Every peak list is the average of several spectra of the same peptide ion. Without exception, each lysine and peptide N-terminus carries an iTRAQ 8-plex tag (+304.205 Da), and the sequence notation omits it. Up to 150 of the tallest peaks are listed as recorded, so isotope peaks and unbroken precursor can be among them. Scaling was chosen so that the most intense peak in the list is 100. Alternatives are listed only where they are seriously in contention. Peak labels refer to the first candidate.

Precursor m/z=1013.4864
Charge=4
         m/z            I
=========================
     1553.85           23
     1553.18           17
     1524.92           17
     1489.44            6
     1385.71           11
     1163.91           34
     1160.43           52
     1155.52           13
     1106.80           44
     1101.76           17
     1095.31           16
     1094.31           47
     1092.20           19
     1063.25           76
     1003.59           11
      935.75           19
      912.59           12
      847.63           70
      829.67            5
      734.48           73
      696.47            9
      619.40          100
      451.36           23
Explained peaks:
m/z 451.36: y1
m/z 619.40: y3
m/z 734.48: y4
m/z 847.63: y5
m/z 1003.59: y7
m/z 935.75: y14^2
m/z 1094.31: y17^2
m/z 696.47: b3
m/z 1385.71: b9
m/z 1489.44: b22^2
m/z 1524.92: b23^2
m/z 1553.18: b24^2
m/z 829.67: y5-H2O
m/z 1163.91: b17-H2O^2
Likeliest peptide: IMFSDWEN[Deamidated]GYNAMTDTYENLFEAGVIDPAK
Probability correct: 0.75
Lower-ranked matches: IMFSDWENGYNAMTDTYEN[Deamidated]LFEAGVIDPAK 0.10; IMFSDWENGYN[Deamidated]AMTDTYENLFEAGVIDPAK 0.05
The doubt is over which residue is modified.
From protein: Chaperonin 60 subunit alpha 1, chloroplastic (CPN60A1, P21238)

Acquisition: In terms of species, the sample is from Arabidopsis thaliana. Fragmented by CID. Fragment m/z values are accurate only to about 0.5.